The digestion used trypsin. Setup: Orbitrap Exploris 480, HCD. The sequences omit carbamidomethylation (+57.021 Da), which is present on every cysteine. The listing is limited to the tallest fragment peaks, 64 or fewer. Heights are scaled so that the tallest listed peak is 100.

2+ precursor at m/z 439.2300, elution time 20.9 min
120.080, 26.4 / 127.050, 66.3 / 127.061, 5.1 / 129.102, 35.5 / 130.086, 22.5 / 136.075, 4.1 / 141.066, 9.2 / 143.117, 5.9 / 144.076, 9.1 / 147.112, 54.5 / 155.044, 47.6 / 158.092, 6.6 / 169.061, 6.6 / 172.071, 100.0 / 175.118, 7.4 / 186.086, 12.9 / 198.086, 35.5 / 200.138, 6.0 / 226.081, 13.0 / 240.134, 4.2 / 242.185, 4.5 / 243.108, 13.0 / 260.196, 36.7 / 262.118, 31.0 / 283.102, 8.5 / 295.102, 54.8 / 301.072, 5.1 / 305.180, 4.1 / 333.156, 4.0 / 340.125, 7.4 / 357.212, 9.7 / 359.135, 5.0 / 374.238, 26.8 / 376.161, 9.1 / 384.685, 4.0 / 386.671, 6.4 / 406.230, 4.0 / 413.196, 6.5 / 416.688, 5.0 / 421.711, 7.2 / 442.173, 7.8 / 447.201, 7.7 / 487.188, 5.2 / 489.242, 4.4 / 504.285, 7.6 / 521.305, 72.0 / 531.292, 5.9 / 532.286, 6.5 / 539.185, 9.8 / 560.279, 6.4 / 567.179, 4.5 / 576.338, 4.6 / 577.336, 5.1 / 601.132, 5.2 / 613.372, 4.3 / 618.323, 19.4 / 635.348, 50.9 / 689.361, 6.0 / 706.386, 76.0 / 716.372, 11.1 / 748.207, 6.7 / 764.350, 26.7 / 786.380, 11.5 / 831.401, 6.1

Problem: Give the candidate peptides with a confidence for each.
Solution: GNANFNLK
Estimated confidence: secure

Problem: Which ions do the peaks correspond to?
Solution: 172.071 is b(2); 706.386 is y(6); 521.305 is y(4); 147.112 is y(1); 635.348 is y(5); 155.044 is b(2)-17; 260.196 is y(2); 129.102 is y(1)-18; 262.118 is internal NF; 374.238 is y(3); 120.080 is imm F; 130.086 is y(1)-17; 618.323 is y(5)-17; 226.081 is b(3)-17; 243.108 is b(3); 186.086 is internal NA; 357.212 is y(3)-17; 376.161 is internal NFN; 144.076 is a(2); 504.285 is y(4)-17; 340.125 is b(4)-17; 158.092 is internal NA-28; 689.361 is y(6)-17; 487.188 is b(5)-17; 242.185 is y(2)-18; 489.242 is internal NFNL; 333.156 is internal ANF